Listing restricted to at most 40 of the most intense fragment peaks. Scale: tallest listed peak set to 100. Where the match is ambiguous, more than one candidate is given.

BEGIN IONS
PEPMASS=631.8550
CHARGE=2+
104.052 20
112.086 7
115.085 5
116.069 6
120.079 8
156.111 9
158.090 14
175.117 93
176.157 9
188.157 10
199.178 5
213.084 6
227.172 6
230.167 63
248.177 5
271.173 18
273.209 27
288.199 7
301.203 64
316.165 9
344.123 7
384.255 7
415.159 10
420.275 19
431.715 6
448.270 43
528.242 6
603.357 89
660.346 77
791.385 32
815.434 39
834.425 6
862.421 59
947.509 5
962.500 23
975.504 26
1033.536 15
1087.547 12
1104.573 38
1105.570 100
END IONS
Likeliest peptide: (tmt)-AFPDMALLR, probability 99%
Order not fixed by the main ion series: P3-D4
Peak labels:
mz,ion
175.117,y1
288.199,y2
603.357,y5
815.434,y7
962.500,y8
301.203,b1
448.270,b2
660.346,b4
791.385,b5
862.421,b6
975.504,b7
158.090,y1-NH3
271.173,y2-NH3
384.255,y3-NH3
273.209,a1
420.275,a2
834.425,a6
947.509,a7
199.178,int(LL-CO)
213.084,int(PD)
227.172,int(LL)
316.165,int(MAL)
344.123,int(PDM)
415.159,int(PDMA)
528.242,int(PDMAL)
104.052,M immonium
112.086,R-NH3 immonium
120.079,F immonium
230.167,whole tag

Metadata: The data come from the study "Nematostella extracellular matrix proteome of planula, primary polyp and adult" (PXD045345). The sample comes from Nematostella vectensis. Conditions of this sample: material: decellularized mesoglea (extracellular matrix). Protein digestion was performed with trypsin. The measurements were made on Q Exactive.